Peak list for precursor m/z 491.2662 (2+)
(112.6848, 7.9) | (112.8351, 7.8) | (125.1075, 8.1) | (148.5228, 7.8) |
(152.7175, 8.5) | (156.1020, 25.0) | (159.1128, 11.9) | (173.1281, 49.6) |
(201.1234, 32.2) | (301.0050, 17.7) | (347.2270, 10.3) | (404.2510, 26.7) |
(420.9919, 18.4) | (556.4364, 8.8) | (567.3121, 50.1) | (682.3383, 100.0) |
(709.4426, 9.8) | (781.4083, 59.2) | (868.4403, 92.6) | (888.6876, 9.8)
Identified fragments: {"347.2270": "y2 +K[Lactyl]K", "404.2510": "y3 +G", "567.3121": "y4 +Y", "682.3383": "y5 +D", "781.4083": "y6 +V", "868.4403": "y7 +S", "201.1234": "b2 +LS", "173.1281": "a2"}
Rank 1: LSVDYGK[Lactyl]K, 60% / LSVDYGKK[Lactyl], 30%
The site of the modification is ambiguous.

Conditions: Biological source: Frankliniella sp. BIOUG14947-G11. Sample conditions: material: whole insect; extract: anti-lactyllysine immunoaffinity enrichment. The digestion used trypsin. The instrument was Q Exactive HF, and the fragmentation method was HCD.